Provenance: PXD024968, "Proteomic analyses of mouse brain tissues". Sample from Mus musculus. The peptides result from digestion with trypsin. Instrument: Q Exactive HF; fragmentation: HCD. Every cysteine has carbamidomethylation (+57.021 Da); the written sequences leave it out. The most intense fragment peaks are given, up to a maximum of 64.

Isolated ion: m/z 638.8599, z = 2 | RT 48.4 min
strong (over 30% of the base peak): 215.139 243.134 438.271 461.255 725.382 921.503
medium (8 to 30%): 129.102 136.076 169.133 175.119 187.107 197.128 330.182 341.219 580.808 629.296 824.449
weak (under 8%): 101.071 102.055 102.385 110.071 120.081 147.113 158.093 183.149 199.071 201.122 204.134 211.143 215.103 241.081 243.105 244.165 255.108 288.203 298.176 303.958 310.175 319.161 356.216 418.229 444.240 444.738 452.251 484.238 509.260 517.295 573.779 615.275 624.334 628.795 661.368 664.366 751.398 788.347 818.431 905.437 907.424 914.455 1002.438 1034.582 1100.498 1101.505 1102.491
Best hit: LEIPVTGEPPPK
Confidence in the match: secure, 99%
Elemental formula: C59H97N13O18
Calculated monoisotopic mass: 1275.7075 Da
From protein: Myosin-binding protein C, slow-type (Mybpc1, A0A571BEN1)
Location: 532-543
Observed mass: 1275.705 Da
Interpreted peaks: 147.11 -> y1 | 244.17 -> y2 | 341.22 -> y3 | 438.27 -> y4 | 624.33 -> y6 | 725.38 -> y7 | 824.45 -> y8 | 921.50 -> y9 | 461.26 -> y9^2+ | 1034.58 -> y10 | 243.13 -> b2 | 356.22 -> b3 | 129.10 -> y1-H2O | 452.25 -> y9-H2O^2+ | 215.14 -> a2 | 169.13 -> int. PV-CO | 183.15 -> int. IP-CO | 197.13 -> int. PV | 201.12 -> int. VT | 211.14 -> int. IP | 298.18 -> int. PVT | 484.24 -> int. PVTGE | 102.06 -> E immonium
Further peaks fit a co-eluting peptide: DVTKEDQGEYSFVVDGK [z=3] - 204.13 -> y2 | 215.10 -> b2 | 319.16 -> y3 | 418.23 -> y4 | 517.30 -> y5 | 664.37 -> y6 | 751.40 -> y7 | 914.46 -> y8 | 1002.44 -> b9